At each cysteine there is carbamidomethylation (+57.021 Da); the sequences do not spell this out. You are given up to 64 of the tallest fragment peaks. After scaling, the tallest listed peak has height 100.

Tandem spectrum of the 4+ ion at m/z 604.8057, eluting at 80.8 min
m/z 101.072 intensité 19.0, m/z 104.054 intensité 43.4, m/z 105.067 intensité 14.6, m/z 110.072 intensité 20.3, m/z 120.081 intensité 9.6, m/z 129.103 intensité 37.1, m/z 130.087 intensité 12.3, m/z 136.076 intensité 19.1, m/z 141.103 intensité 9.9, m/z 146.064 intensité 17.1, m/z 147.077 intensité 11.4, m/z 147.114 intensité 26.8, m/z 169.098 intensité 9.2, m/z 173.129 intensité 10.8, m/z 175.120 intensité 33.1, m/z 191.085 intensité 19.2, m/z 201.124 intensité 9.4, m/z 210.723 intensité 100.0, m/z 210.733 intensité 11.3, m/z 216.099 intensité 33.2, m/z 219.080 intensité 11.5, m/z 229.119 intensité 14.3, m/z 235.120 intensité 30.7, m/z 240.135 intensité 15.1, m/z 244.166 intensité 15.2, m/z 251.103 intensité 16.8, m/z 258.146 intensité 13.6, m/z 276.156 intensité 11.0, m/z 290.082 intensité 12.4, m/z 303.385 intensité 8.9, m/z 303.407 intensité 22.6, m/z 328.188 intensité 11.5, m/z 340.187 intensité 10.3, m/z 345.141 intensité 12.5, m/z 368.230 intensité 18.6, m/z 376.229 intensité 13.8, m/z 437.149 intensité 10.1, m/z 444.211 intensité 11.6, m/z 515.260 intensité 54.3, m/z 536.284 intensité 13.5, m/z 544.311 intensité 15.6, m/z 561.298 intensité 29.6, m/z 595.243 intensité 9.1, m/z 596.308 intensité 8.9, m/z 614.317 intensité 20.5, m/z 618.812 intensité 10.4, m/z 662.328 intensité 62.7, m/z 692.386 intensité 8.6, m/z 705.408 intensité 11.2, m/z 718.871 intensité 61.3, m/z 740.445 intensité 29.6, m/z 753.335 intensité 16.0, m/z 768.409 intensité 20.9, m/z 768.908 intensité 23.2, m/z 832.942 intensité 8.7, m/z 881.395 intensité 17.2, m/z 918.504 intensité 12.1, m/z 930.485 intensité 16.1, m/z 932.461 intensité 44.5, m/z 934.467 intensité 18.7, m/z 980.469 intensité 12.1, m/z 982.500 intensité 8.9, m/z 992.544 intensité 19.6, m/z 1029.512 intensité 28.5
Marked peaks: 175.120 [y1] | 536.284 [y4] | 692.386 [y5] | 561.298 [y8++] | 618.812 [y9++] | 662.328 [y10++] | 718.871 [y11++] | 768.409 [y12++] | 982.500 [y16++] | 219.080 [b2] | 753.335 [b7] | 881.395 [b8] | 980.469 [b9] | 191.085 [a2] | 101.072 [imm(Q)] | 104.054 [imm(M)] | 110.072 [imm(H)] | 136.076 [imm(Y)] | 768.908 [y12++ M+1]
Peptide candidates: {"MSPHTQAQVISDKWDRPYTR": 0.99}
Mods: none
Elemental formula: C105H162N32O32S
Calculated monoisotopic mass: 2415.1754 Da
Backbone bonds with an ion: 11 of 19
From protein: Glycine cleavage system P protein (Gldc, Q9VH09)
Position in protein: 923-942
Taxon: Drosophila melanogaster
Residues the ladder does not order: M1-S2, P3-H4, T5-A7, K13-D15, P17-T19

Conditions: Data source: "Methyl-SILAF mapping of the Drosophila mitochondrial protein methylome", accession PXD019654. Sample species: Drosophila melanogaster. Proteins were proteolysed with trypsin. The spectra were recorded with HCD fragmentation.